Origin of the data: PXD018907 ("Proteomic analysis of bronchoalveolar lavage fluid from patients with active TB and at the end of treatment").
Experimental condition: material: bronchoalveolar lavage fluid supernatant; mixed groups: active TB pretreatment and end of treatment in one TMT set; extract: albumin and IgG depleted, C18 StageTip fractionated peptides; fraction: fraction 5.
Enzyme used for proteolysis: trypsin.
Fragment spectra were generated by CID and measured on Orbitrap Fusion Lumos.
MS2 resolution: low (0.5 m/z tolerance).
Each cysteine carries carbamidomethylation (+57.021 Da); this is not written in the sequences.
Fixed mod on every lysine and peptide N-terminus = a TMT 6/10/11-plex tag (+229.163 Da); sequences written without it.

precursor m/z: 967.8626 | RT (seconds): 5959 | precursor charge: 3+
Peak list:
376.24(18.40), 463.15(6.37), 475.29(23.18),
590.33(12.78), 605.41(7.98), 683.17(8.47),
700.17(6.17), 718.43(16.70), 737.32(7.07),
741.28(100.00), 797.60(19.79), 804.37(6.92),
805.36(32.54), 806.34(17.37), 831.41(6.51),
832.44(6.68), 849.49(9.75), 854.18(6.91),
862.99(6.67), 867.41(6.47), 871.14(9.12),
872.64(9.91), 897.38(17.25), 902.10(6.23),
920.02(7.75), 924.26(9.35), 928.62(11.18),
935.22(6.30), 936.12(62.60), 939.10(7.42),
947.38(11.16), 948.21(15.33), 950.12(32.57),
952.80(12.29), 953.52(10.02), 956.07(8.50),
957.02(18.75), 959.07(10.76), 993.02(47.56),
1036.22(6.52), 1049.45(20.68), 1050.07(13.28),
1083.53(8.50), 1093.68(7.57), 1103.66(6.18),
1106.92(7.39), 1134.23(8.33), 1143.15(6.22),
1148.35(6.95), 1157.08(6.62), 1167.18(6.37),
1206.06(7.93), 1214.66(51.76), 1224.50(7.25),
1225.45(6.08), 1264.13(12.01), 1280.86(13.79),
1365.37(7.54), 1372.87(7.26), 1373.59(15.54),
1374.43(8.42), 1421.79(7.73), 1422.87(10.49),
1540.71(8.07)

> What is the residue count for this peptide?
A total of 21 residues.

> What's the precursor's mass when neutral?
First m/z − 1.00728, then × 3: 2900.566 Da.

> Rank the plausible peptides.
ILNERPENAVDIFENISQDVK - 99%

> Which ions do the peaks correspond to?
376.24 (y_1); 475.29 (y_2); 590.33 (y_3); 718.43 (y_4); 805.36 (y_5); 1421.79 (y_10); 683.17 (b_10^2); 741.28 (b_11^2); 797.60 (b_12^2); 871.14 (b_13^2); 1049.45 (b_16^2); 1264.13 (b_20^2); 902.10 (y_14-H2O^2); 1083.53 (b_17-H2O^2); 806.34 (y_5 isotope)

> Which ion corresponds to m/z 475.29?
It is y_2 at m/z 475.29: the last 2 residues (VK), charge 1+.

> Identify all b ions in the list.
b10, b11, b12, b13, b16 and b20.

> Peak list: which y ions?
y1, y2, y3, y4, y5 and y10.

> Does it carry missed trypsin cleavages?
Missed sites: 0.